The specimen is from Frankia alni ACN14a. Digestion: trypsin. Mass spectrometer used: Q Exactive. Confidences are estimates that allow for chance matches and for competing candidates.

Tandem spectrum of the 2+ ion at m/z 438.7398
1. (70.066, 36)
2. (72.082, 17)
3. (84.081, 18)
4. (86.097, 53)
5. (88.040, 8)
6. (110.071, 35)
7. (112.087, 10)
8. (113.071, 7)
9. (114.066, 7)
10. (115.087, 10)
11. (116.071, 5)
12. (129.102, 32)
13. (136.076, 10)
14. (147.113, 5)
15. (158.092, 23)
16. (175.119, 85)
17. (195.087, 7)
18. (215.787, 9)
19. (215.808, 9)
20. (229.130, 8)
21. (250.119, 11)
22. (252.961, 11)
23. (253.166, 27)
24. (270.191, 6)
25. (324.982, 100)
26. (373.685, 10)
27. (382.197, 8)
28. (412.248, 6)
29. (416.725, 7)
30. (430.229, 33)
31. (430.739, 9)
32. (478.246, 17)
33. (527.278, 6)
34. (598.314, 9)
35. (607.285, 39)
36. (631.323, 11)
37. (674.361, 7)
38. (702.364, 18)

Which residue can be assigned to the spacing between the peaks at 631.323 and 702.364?
Gap: 71.041 | Match: alanine (A) | Residue mass: 71.037

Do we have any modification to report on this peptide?
The answer is no.

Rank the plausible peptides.
LRETMAR
Est. probability: 98%

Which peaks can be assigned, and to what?
y1 +R 175.119; y4 +TMA 478.246; y5 +E 607.285; y6++ +R 382.197; b2 +LR 270.191; b5 +ETM 631.323; b6 +A 702.364; y1-NH3 158.092; y2-NH3 229.130; y6-NH3++ 373.685; b2-NH3 253.166; a6 674.361; prec-NH3++ 430.229; imm L/I 86.097; imm R-NH3 112.087

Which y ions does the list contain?
y1, y4, y5 and y6.

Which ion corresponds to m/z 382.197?
Ion: y6++. m/z: 382.197. Corresponds to the last 6 residues (RETMAR), charge 2+.